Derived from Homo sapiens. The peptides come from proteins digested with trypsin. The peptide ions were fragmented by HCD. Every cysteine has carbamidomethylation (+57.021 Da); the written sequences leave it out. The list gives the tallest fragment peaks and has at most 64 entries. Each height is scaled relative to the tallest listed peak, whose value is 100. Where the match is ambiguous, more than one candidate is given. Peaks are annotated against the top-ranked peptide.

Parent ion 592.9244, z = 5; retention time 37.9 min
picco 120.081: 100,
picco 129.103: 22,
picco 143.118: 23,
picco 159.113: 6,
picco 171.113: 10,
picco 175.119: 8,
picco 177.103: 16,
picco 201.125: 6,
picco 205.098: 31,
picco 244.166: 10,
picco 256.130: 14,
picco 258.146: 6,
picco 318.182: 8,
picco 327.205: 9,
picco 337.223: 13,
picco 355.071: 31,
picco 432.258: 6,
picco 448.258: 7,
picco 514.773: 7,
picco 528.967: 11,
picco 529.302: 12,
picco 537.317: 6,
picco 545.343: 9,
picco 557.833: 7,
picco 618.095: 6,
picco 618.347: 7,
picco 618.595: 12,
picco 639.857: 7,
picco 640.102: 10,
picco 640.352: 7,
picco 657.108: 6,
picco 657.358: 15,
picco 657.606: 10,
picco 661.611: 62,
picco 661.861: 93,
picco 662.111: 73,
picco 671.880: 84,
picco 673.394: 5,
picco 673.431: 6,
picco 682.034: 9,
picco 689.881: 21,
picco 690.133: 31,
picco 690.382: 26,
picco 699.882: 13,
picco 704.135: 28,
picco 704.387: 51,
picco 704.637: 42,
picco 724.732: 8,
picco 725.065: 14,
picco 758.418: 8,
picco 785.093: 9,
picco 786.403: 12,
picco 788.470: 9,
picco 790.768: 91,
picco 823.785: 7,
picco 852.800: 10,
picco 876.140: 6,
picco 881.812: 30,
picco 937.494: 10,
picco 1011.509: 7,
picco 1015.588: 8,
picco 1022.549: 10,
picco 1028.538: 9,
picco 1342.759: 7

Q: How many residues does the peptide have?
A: Residue count: 27.

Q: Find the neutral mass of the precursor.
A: Subtract 1.00728 from the m/z and multiply the result by 5: 2959.586 Da.

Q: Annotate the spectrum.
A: [(175.119, "y1"), (432.258, "y3"), (545.343, "y4"), (673.431, "y5"), (337.223, "y5++"), (788.470, "y6"), (1015.588, "y8"), (557.833, "y9++"), (1342.759, "y11"), (671.880, "y11++"), (448.258, "y11+++"), (528.967, "y13+++"), (937.494, "y16++"), (1022.549, "y18++"), (682.034, "y18+++"), (724.732, "y19+++"), (758.418, "y20+++"), (790.768, "y21+++"), (823.785, "y22+++"), (852.800, "y23+++"), (881.812, "y24+++"), (205.098, "b2"), (318.182, "b3"), (177.103, "a2"), (143.118, "internal GI-CO"), (171.113, "internal GI"), (201.125, "internal IS"), (258.146, "internal KE"), (327.205, "internal PTK"), (120.081, "imm. F"), (529.302, "y13+++ iso1"), (725.065, "y19+++ iso1")]

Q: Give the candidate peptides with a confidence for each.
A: FGISSVPTKGLSSDNKPMVNLDKLKER, 99%

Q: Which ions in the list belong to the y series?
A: y1, y3, y4, y5, y6, y8, y9, y11, y13, y16, y18, y19, y20, y21, y22, y23 and y24.